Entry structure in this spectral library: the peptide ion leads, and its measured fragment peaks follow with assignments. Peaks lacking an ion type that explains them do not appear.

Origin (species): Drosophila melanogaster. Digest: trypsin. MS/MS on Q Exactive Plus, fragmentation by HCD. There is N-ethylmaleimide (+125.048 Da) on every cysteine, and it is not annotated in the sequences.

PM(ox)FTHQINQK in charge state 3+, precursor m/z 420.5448
101.071 | 1651 [immonium Q]; 110.072 | 7053 [immonium H]; 120.081 | 4123 [immonium F]; 129.102 | 9999 [y1-H2O+]; 130.087 | 2100 [y1-NH3+]; 147.113 | 2497 [y1+]
181.097 | 959 [b2-CH4SO+]; 245.096 | 1332 [b2+]; 258.145 | 718 [y2-NH3+]; 315.639 | 858 [b5++]; 379.669 | 1288 [b6++]; 384.212 | 835 [y6++]
389.215 | 1345 [y3+]; 399.213 | 2858 [precursor-CH4SO+++]; 414.870 | 1315 [precursor-NH3+++]; 493.233 | 1147 [b8++]; 502.299 | 1060 [y4+]; 508.270 | 1305 [y8++]
549.790 | 699 [y9-CH4SO++]; 581.787 | 1258 [y9++]; 630.358 | 862 [y5+]
Probability correct: 99%

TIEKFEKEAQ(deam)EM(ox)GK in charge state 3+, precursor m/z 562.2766
120.081 | 1019 [immonium F]; 129.102 | 7923 [y1-H2O+]; 130.086 | 762 [y1-NH3+]; 147.113 | 1102 [y1+]; 187.144 | 9999 [a2+]; 215.139 | 2082 [b2+]
540.945 | 1268 [precursor-CH4SO+++]; 556.273 | 1262 [precursor-H2O+++]; 607.275 | 780 [y10++]; 609.258 | 592 [y5+]; 639.323 | 675 [y11-CH4SO++]; 671.323 | 1584 [y11++]
680.291 | 1425 [y6+]; 703.843 | 1323 [y12-CH4SO++]; 726.838 | 1487 [y12-H2O++]; 735.842 | 5415 [y12++]; 809.340 | 782 [y7+]
Probability correct: 95%